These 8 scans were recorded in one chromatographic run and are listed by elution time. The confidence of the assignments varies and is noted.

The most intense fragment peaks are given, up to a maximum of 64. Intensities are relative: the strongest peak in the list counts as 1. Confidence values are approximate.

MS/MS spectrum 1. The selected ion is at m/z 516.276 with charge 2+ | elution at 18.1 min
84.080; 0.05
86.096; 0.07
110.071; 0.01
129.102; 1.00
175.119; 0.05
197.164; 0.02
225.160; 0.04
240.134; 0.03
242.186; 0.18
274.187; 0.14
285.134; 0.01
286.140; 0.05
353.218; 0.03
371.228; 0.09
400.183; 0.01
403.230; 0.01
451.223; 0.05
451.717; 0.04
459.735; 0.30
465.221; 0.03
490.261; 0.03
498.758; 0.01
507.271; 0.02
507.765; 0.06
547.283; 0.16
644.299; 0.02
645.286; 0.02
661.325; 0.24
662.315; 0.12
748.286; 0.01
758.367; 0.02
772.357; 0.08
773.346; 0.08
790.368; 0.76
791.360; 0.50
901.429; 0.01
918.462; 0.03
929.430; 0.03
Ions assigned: no ion series assigned
Top hit: no confident match

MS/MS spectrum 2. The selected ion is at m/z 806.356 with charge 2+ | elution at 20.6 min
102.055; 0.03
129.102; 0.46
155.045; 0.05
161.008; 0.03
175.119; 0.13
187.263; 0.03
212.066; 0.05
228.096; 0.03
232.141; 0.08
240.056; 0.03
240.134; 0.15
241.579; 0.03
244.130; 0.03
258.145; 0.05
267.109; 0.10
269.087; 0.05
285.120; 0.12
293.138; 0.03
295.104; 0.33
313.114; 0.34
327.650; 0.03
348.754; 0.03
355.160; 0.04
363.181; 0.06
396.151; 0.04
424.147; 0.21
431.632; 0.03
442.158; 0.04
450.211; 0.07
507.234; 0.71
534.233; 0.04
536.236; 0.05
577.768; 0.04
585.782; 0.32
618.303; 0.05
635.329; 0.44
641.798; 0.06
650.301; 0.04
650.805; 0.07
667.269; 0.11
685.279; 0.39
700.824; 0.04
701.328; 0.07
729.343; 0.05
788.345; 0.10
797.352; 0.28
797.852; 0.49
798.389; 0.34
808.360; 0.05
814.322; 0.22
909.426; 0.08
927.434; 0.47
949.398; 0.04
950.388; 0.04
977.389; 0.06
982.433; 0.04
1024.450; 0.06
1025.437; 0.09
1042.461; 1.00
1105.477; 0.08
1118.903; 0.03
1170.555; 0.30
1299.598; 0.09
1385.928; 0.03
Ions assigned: 175.119: y1 +R; 232.141: y2 +G; 363.181: y3 +M; 450.211: y4 +S; 507.234: y5 +G; 635.329: y6 +K; 798.389: y7 +Y; 927.434: y8 +E; 1042.461: y9 +D; 1170.555: y10 +K; 585.782: y10++; 1299.598: y11 +E; 650.301: y11++; 700.824: y12++ +T; 729.343: y13++ +G; 155.045: b2 +GN[-17.0265]; 212.066: b3 +G; 313.114: b4 +T; 442.158: b5 +E; 685.279: b7 +KD; 814.322: b8 +E; 977.389: b9 +Y; 1105.477: b10 +K; 618.303: y6-NH3; 909.426: y8-H2O; 1024.450: y9-H2O; 1025.437: y9-NH3; 295.104: b4-H2O; 424.147: b5-H2O; 667.269: b7-H2O; 285.120: a4; 797.352: prec-H2O++; 240.134: EK-H2O internal; 244.130: KD internal; 258.145: EK internal; 536.236: KDEY internal; 102.055: imm. E; 701.328: y12++ iso1; 797.852: prec-H2O++ iso1
Top hit: GN[-17.0265]GTEKDEYKGSMGR
Conf.: 75%
Alternatives: none close

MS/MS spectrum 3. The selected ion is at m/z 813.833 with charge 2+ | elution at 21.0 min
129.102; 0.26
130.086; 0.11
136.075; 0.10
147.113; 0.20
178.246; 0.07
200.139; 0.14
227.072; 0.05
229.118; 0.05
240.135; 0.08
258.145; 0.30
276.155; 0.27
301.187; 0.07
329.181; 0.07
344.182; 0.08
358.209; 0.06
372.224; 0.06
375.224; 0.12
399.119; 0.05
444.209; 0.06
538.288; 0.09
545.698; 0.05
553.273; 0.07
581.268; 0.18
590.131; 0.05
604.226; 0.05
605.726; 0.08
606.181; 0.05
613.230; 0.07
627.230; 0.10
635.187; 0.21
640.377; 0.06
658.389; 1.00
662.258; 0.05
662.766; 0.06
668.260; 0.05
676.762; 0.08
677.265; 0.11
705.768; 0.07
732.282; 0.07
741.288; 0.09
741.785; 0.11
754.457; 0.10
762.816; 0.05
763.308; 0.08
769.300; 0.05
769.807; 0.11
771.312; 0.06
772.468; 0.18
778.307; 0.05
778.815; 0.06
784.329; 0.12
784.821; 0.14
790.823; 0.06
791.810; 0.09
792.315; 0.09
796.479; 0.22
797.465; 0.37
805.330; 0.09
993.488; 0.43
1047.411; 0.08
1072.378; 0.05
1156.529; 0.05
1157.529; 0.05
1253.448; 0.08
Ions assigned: 147.113: y1 +K; 276.155: y2 +E; 375.224: y3 +V; 538.288: y4 +Y; 200.139: b2 +AK; 329.181: b3 +E; 444.209: b4 +D; 581.268: b5 +H; 129.102: y1-H2O; 130.086: y1-NH3; 258.145: y2-H2O; 769.807: y13-NH3++; 301.187: a3; 553.273: a5; 136.075: imm. Y
Top hit: AKEDHPEASAYVEK + an iron(III) ion in place of three protons (+52.911 Da) (site open)
Conf.: 90%
Alternatives: none close

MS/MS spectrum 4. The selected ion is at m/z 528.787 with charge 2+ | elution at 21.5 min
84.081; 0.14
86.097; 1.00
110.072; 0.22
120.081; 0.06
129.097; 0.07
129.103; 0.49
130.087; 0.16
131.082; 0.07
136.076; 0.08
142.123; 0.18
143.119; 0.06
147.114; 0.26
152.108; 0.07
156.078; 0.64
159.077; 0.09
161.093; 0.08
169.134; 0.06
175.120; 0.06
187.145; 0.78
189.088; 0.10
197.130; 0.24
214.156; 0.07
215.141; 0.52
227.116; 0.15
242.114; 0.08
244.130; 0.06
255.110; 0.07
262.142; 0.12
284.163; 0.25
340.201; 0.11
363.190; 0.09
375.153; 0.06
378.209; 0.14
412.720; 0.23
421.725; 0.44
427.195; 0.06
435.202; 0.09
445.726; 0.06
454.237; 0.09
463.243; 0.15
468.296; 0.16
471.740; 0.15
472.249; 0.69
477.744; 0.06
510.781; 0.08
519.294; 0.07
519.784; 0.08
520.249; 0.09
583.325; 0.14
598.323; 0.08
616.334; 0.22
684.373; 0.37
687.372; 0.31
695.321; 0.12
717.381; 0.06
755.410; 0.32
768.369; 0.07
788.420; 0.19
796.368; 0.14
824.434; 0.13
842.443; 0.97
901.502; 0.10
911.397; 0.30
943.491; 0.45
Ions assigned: 156.078: y1 +H; 227.116: y2 +A; 340.201: y3 +L; 468.296: y4 +K; 583.325: y5 +D; 684.373: y6 +T; 755.410: y7 +A; 378.209: y7++; 842.443: y8 +S; 421.725: y8++; 943.491: y9 +T; 472.249: y9++; 215.141: b2 +IT; 717.381: b7; 901.502: b9 +LA; 824.434: y8-H2O; 412.720: y8-H2O++; 463.243: y9-H2O++; 197.130: b2-H2O; 284.163: b3-H2O; 187.145: a2; 519.784: prec-H2O++; 131.082: SA-CO internal; 159.077: SA internal; 161.093: TS-CO internal; 189.088: TS internal; 244.130: DK internal; 375.153: SATD internal; 84.081: imm. K-NH3; 86.097: imm. L/I; 110.072: imm. H
Top hit: ITSATDKLAH
Conf.: 99%
Alternatives: none close
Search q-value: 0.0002

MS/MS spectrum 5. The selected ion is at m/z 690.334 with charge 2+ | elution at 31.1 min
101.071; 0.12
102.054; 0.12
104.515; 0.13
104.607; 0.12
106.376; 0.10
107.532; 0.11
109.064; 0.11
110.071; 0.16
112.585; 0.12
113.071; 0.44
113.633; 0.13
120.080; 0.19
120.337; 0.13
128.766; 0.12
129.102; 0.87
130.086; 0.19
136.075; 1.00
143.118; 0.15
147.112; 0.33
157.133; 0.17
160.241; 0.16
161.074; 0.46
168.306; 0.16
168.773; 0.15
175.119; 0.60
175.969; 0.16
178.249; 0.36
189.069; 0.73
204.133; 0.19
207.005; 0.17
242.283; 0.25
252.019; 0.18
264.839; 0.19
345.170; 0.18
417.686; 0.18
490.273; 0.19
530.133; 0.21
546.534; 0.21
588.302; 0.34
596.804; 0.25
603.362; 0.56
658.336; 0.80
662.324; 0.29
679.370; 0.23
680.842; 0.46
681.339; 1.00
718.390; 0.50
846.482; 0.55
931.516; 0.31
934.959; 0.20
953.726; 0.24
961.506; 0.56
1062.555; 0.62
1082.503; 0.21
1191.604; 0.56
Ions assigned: 175.119: y1 +R; 490.273: y3 +W[+15.9949]I; 603.362: y4 +I; 718.390: y5 +D; 846.482: y6 +K; 961.506: y7 +D; 1062.555: y8 +T; 1191.604: y9 +E; 189.069: b2 +GM; 161.074: a2; 681.339: prec-H2O++; 102.054: imm. E
Top hit: GMETDKDIW[+15.9949]IR
Conf.: 75%
Alternatives: none close

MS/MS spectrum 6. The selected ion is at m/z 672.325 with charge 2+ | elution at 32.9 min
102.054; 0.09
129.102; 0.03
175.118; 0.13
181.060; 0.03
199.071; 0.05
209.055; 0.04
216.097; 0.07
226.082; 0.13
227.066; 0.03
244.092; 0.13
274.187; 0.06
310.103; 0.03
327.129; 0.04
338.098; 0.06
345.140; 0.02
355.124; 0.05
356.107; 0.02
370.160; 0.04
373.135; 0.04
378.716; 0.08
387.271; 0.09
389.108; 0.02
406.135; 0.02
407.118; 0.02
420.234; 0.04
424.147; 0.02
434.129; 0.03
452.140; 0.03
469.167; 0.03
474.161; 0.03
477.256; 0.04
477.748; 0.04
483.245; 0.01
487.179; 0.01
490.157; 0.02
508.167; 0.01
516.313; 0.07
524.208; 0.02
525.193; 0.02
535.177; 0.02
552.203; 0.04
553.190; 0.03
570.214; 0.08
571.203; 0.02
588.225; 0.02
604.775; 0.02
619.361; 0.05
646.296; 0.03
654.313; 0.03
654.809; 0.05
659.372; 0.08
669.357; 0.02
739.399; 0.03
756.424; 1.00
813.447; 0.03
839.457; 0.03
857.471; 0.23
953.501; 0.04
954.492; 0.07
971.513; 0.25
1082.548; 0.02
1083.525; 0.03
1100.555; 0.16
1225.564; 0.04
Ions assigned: 175.118: y1 +R; 274.187: y2 +V; 387.271: y3 +L; 516.313: y4 +E; 659.372: y5 +E[+14.0157]; 756.424: y6 +P; 378.716: y6++; 857.471: y7 +T; 971.513: y8 +N; 1100.555: y9 +E; 244.092: b2 +EN; 373.135: b3 +E; 487.179: b4 +N; 588.225: b5 +T; 739.399: y6-NH3; 839.457: y7-H2O; 420.234: y7-H2O++; 953.501: y8-H2O; 954.492: y8-NH3; 477.256: y8-H2O++; 477.748: y8-NH3++; 1082.548: y9-H2O; 1083.525: y9-NH3; 226.082: b2-H2O; 227.066: b2-NH3; 355.124: b3-H2O; 356.107: b3-NH3; 469.167: b4-H2O; 570.214: b5-H2O; 571.203: b5-NH3; 102.054: a1; 216.097: a2; 345.140: a3; 370.160: PE[+14.0157]E internal; 483.245: PE[+14.0157]EL internal
Top hit: ENENTPE[+14.0157]ELVR
Conf.: 85%
Alternatives: none close
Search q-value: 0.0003

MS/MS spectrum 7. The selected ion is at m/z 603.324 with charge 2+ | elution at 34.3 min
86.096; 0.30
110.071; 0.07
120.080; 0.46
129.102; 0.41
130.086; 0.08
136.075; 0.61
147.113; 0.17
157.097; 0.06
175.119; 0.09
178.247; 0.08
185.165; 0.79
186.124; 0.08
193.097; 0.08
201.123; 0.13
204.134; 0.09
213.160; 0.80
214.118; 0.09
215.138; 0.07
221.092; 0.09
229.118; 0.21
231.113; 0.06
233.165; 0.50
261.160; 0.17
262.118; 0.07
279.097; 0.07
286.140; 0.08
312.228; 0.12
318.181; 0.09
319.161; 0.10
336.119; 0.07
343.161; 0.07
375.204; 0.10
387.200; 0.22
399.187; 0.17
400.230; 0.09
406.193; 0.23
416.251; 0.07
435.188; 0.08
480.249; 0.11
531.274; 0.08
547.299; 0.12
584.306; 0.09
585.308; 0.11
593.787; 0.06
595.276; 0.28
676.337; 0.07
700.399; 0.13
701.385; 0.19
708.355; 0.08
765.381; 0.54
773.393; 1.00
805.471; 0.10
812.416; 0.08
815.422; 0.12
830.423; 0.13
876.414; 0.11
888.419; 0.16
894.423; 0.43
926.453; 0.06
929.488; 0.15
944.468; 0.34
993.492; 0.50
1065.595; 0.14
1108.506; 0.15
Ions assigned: 147.113: y1 +K; 480.249: y4 +M[+15.9949]VS; 595.276: y5 +N[+0.9840]; 708.355: y6 +I; 765.381: y7 +G; 894.423: y8 +E; 993.492: y9 +V; 213.160: b2 +VL; 312.228: b3 +V; 129.102: y1-H2O; 130.086: y1-NH3; 416.251: y4-CH4SO; 531.274: y5-CH4SO; 701.385: y7-CH4SO; 830.423: y8-CH4SO; 876.414: y8-H2O; 929.488: y9-CH4SO; 185.165: a2; 286.140: VEG internal; 86.096: imm. L/I
Top hit: VLVEGIN[+0.9840]M[+15.9949]VSK
Conf.: 99%
Alternatives: none close
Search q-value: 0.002; Protein: Large ribosomal subunit protein uL24 (rplX, A0A0S3UJ97); Taxon: Prevotella intermedia

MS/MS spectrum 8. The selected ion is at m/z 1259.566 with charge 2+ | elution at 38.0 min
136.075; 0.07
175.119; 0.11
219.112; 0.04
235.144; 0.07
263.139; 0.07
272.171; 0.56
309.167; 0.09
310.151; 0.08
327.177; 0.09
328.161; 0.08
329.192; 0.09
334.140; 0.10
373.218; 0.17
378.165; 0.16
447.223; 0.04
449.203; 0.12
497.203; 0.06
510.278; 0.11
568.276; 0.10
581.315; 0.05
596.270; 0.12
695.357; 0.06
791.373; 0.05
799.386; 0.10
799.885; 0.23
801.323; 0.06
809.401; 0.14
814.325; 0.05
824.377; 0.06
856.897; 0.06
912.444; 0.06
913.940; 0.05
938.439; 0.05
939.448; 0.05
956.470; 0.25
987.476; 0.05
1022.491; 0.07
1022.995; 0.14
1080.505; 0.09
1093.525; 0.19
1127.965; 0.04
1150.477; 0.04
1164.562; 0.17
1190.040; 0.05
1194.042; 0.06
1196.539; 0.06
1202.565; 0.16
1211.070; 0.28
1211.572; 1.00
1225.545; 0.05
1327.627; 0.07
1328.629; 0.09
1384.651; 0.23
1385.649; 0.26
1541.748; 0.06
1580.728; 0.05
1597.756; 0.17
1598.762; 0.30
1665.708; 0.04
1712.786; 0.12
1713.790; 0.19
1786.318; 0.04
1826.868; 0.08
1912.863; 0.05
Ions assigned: 175.119: y1 +R; 272.171: y2 +P; 373.218: y3 +T; 510.278: y4 +H; 581.315: y5 +A; 695.357: y6 +N; 263.139: b2 +YV; 378.165: b3 +D; 449.203: b4 +A; 596.270: b5 +F; 824.377: b7 +ID; 235.144: a2; 568.276: a5; 310.151: AHT internal; 334.140: DAF internal; 447.223: DAFI internal; 136.075: imm. Y
Top hit: YVDAFIDGGFGYTHYN[+0.9840]NAHTPR picked at isotope +2
Conf.: 70%
Alternatives: YVDAFIDGGFGYTHYNNAHTPR picked at isotope +3 (15%)
Deamidation and a 13C precursor both add about 1 Da.
Protein: Uncharacterized protein (CLI71_09715, A0A2A6EDG3); Taxon: Prevotella intermedia

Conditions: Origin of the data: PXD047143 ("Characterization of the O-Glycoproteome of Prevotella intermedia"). The sample was sourced from Prevotella intermedia ATCC 25611 = DSM 20706. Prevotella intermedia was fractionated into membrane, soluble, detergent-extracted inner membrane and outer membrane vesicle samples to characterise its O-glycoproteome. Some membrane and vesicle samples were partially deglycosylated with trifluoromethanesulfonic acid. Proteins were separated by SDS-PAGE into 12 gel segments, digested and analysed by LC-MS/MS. Conditions of this sample: strain: ATCC 25611. The protease used was trypsin. Recorded on Orbitrap Fusion Lumos.